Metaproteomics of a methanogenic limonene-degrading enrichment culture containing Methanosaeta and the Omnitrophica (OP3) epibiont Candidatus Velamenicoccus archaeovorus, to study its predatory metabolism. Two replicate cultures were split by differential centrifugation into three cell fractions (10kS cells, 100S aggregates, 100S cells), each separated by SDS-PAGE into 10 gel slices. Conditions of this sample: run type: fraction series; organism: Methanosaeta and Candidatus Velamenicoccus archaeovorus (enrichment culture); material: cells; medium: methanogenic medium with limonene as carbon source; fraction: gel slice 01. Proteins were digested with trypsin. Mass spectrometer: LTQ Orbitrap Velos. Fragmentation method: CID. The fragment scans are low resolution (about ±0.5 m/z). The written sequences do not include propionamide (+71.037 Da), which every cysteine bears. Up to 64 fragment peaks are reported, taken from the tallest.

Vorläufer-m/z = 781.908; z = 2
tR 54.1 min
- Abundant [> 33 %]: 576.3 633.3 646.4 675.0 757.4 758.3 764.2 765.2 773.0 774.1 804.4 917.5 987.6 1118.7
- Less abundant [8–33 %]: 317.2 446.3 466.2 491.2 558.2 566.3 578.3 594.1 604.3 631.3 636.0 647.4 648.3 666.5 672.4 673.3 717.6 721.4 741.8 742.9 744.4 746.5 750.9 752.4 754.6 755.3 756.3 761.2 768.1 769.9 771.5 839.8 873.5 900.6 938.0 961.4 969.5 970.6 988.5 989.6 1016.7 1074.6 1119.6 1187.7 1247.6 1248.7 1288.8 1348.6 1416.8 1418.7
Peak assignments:
317.2: y3
446.3: y4
646.4: y6
873.5: y8
987.6: y9
1118.7: y10
1247.6: y11
1348.6: y12
675.0: y12^2
576.3: b5
917.5: b8
1416.8: b13
757.4: y7-NH3
558.2: b5-H2O
672.4: b6-H2O
771.5: b7-H2O
773.0: precursor-H2O^2
647.4: y6+i
988.5: y9+i
1119.6: y10+i
1248.7: y11+i
Leading candidate: TLTEMNVQSLEGLK (99%)
Modified residues: none; Elemental formula: C66H115N17O24S; Calculated mass: 1561.8022 Da; Matched intensity: 41%; Backbone bonds with an ion: 9 of 13; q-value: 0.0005; Measured neutral mass: 1561.801 Da; Residues the ladder does not order: T1-L2, V7-Q8, S9-L10, G12-L13